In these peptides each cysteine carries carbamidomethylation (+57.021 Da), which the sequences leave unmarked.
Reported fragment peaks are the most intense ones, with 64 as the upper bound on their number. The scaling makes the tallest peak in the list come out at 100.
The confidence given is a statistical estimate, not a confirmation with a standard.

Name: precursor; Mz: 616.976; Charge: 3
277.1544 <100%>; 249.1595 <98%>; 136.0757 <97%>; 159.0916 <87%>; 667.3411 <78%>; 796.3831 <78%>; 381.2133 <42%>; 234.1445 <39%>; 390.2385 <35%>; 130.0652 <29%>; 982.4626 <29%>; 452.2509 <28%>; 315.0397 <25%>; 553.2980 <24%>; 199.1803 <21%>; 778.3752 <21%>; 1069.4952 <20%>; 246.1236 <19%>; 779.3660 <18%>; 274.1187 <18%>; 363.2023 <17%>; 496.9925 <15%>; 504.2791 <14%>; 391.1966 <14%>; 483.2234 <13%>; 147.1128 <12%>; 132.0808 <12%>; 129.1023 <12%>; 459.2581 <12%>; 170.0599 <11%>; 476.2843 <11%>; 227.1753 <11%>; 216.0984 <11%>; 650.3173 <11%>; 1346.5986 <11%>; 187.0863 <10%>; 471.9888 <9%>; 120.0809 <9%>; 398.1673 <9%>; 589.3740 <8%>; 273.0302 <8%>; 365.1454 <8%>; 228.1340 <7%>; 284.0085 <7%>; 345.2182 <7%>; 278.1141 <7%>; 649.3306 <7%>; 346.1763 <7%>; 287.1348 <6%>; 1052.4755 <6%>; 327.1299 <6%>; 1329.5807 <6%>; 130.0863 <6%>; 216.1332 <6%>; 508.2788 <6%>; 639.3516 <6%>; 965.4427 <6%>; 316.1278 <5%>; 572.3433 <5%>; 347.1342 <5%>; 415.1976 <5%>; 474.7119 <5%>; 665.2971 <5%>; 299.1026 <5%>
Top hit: IYILGGYSWENTAFSK (0.99)
Matched intensity: 80%
Organism: Homo sapiens
Order taken from the database: I1-Y2, G5-Y7
Fragment matches:
m/z 120.0809: imm. F
m/z 129.1023: y1-H2O
m/z 130.0863: y1-NH3
m/z 136.0757: imm. Y
m/z 147.1128: y1
m/z 159.0916: imm. W
m/z 199.1803: internal-IL-CO
m/z 216.0984: internal-NT
m/z 216.1332: y2-H2O
m/z 227.1753: internal-IL
m/z 228.1340: internal-LGG
m/z 234.1445: y2
m/z 246.1236: internal-SW-CO
m/z 249.1595: a2
m/z 274.1187: internal-SW
m/z 277.1544: b2
m/z 278.1141: internal-GGY
m/z 287.1348: internal-NTA
m/z 316.1278: internal-WE
m/z 363.2023: y3-H2O
m/z 365.1454: internal-GGYS
m/z 381.2133: y3
m/z 390.2385: b3
m/z 391.1966: internal-LGGY
m/z 452.2509: y4
m/z 483.2234: y8-NH3 2+
m/z 553.2980: y5
m/z 649.3306: y6-H2O
m/z 650.3173: y6-NH3
m/z 665.2971: y12-NH3 2+
m/z 667.3411: y6
m/z 778.3752: y7-H2O
m/z 796.3831: y7
m/z 965.4427: y8-NH3
m/z 982.4626: y8
m/z 1052.4755: y9-NH3
m/z 1069.4952: y9
m/z 1329.5807: y12-NH3
m/z 1346.5986: y12

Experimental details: The analysed material came from Homo sapiens. The protease here was trypsin. The method of fragmentation was HCD.